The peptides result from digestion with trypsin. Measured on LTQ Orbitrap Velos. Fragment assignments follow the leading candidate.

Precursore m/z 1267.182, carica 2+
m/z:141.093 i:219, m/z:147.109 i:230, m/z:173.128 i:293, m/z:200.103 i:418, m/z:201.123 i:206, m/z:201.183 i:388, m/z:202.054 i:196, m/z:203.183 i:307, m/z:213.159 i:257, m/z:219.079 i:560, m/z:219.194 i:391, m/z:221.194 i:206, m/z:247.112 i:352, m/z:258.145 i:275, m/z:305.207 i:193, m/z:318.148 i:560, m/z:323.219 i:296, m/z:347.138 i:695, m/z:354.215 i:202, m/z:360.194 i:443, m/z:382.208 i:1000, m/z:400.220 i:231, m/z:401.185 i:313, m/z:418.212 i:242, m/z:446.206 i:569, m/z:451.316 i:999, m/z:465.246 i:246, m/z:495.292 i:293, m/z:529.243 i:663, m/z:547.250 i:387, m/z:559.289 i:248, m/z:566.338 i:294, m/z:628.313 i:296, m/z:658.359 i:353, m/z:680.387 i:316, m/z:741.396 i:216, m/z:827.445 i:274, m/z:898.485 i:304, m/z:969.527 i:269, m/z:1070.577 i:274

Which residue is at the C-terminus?
Lysine (K)

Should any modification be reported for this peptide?
Yes, record oxidation on M6 and an iTRAQ 8-plex tag on K21.

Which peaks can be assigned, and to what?
451.316 y1
566.338 y2
680.387 y3
827.445 y4
898.485 y5
969.527 y6
1070.577 y7
201.123 b2
258.145 b3
400.220 b5
547.250 b6
382.208 b5-H2O
529.243 b6-H2O
628.313 b7-H2O
741.396 b8-H2O
173.128 a2
200.103 internal GAA
213.159 internal VL
219.079 internal AM[Oxidation]
247.112 internal M[Oxidation]V
318.148 internal AM[Oxidation]V
347.138 internal GAAM[Oxidation]
360.194 internal M[Oxidation]VL

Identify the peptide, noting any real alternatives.
#1 TVGAAM[Oxidation]VLVLYSEITAAFNDK[iTRAQ8plex]: confident, 99%

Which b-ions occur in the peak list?
b2, b3, b5 and b6.

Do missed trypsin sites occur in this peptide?
None were missed.

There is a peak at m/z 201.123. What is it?
mz=201.123; ion=b2; description=the first 2 residues (TV), charge 1+

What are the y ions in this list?
y1, y2, y3, y4, y5, y6 and y7.